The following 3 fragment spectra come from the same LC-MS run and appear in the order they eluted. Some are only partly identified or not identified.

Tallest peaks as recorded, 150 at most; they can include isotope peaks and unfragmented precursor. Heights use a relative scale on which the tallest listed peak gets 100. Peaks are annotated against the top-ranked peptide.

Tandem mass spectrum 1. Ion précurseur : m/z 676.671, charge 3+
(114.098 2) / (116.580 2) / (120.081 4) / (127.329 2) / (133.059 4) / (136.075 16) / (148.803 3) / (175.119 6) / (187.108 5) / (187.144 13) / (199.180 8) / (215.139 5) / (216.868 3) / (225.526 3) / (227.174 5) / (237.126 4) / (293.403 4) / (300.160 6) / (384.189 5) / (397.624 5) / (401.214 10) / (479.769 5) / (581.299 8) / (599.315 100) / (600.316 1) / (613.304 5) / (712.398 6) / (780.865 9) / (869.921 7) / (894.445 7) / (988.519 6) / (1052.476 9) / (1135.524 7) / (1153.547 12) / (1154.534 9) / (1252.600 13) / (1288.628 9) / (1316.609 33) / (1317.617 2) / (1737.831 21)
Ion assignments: 175.119 is y1, 401.214 is y3, 599.315 is y5, 300.160 is y5++, 712.398 is y6, 227.174 is b2, 1052.476 is b9, 1153.547 is b10, 1316.609 is b11, 384.189 is y3-NH3, 581.299 is y5-H2O, 1737.831 is y15-CH4SO, 1135.524 is b10-H2O, 1252.600 is b11-CH4SO, 199.180 is a2, 136.075 is immonium Y, 600.316 is y5 iso1, 1317.617 is b11 iso1
Best match: ILELM(+15.99)EAVDTYIPTPER plus a sodium ion in place of a proton (+21.982 Da), site not determined - about even, 40%; else none of these - about even, 60%

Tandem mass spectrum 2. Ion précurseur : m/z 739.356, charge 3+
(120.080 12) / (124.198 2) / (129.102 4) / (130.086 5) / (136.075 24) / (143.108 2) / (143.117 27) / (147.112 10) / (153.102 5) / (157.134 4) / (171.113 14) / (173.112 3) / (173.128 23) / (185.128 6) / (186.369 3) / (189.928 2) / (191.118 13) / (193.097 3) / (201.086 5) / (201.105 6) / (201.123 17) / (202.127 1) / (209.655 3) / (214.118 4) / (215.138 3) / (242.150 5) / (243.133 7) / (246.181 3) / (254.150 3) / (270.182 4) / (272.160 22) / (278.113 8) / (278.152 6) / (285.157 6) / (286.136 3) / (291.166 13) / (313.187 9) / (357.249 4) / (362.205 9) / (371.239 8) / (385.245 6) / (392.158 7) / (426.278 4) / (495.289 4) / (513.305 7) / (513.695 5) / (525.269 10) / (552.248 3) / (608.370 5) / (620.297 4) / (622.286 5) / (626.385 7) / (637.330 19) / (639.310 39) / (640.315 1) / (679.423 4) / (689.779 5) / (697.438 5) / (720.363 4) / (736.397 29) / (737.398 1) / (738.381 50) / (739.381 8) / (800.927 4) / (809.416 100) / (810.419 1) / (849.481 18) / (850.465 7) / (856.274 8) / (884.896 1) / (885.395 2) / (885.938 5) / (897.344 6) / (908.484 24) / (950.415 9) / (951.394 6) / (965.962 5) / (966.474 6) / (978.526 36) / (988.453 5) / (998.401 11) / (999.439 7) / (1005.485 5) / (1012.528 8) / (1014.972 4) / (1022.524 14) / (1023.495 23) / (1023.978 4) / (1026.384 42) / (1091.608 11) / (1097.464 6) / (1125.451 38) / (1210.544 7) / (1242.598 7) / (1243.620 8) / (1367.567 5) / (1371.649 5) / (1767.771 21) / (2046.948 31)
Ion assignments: 147.112 is y1, 246.181 is y2, 637.330 is y5, 736.397 is y6, 849.481 is y7, 978.526 is y8, 1091.608 is y9, 885.938 is y15++, 965.962 is y16++, 171.113 is b2, 286.136 is b3, 897.344 is b8, 1026.384 is b9, 1125.451 is b10, 1367.567 is b12, 129.102 is y1-H2O, 130.086 is y1-NH3, 620.297 is y5-NH3, 1014.972 is y17-NH3++, 153.102 is b2-H2O, 143.117 is a2, 392.158 is NNY internal, 136.075 is immonium Y, 737.398 is y6 iso1
Best match: AVDC(+57.02)ATQEEVIELVNNYVK with a sodium ion in place of a proton (+21.982 Da); the site is not settled - highly likely, 90%

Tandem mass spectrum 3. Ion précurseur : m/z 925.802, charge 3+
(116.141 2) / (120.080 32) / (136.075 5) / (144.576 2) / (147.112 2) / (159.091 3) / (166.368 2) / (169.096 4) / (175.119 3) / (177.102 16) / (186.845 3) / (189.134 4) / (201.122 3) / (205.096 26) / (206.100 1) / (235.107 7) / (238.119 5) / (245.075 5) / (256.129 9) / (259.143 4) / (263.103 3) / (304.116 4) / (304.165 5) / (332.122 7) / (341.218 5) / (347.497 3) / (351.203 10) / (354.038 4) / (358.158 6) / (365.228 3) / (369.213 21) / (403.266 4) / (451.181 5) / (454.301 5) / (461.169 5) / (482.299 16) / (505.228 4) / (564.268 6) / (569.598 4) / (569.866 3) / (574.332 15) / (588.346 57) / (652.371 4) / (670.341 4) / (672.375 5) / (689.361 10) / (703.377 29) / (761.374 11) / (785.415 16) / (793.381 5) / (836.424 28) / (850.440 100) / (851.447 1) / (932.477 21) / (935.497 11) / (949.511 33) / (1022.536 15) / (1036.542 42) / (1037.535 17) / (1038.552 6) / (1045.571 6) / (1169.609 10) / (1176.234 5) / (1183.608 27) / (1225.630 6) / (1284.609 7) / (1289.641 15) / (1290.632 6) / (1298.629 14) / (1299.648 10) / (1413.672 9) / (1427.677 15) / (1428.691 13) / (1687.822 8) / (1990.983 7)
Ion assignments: 189.134 is y1, 403.266 is y3, 588.346 is y5, 703.377 is y6, 850.440 is y7, 949.511 is y8, 1036.542 is y9, 1183.608 is y10, 1298.629 is y11, 1427.677 is y12, 1687.822 is y14, 205.096 is b2, 304.165 is b3, 672.375 is b7, 932.477 is y8-NH3, 177.102 is a2, 169.096 is PA internal, 201.122 is SL internal, 235.107 is FS internal, 238.119 is PAS-H2O internal, 245.075 is ED internal, 256.129 is PAS internal, 263.103 is DF internal, 304.116 is STD internal, 358.158 is IED internal, 369.213 is PASL internal, 451.181 is STDF internal, 482.299 is PASLI internal, 505.228 is DFIE internal, 120.080 is immonium F, 206.100 is b2 iso1, 851.447 is y7 iso1, 1428.691 is y12 iso1
Best match: GFVPASLISTDFIEDFSVFDGQTIR(+14.02) - highly likely, 85%; else none of these - less likely, 15%
Formula: C128H191N29O40 | Theoretical neutral mass: 2774.3803 Da | Explained intensity: 64% | Cleavages seen: 14 of 24

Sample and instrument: Taxon: Staphylococcus aureus. 100 µg protein reduced (DTT), alkylated (iodoacetamide), trypsin digested, C18 cleaned; 500 ng on 50 cm PepMap C18 nanoLC, 155 min gradient; Orbitrap Fusion Lumos DDA, HCD, MS1 120k, MS2 30k. Digestion was done with trypsin. What were the spectra measured on? Orbitrap Fusion Lumos.